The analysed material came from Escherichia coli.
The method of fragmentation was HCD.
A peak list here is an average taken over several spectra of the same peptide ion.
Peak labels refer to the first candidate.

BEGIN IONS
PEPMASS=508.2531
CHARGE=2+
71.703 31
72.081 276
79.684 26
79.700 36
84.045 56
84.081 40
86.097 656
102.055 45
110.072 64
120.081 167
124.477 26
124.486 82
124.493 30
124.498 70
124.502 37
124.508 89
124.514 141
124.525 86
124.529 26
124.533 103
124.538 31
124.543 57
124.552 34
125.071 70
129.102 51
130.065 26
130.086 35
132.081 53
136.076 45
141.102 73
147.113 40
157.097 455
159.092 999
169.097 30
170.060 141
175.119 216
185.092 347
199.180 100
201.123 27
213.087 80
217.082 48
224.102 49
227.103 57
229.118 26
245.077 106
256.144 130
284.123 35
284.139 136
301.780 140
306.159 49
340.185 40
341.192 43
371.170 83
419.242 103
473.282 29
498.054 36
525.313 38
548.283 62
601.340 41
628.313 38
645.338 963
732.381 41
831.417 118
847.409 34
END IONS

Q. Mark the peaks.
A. 175.119: y1 | 473.282: y4 | 601.340: y5 | 732.381: y6 | 847.409: y7 | 169.097: b2 | 284.123: b3 | 141.102: a2 | 84.045: imm(Q-NH3) | 86.097: imm(L/I)

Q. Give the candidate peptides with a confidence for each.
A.
1) APDMQNALR, probability 0.95
Further peaks fit a co-eluting peptide: SPWPELMR, charge 2, m/z 508.26; its peaks: 185.092: b2 | 306.159: y2 | 371.170: b3 | 419.242: y3 | 548.283: y4 | 645.338: y5 | 831.417: y6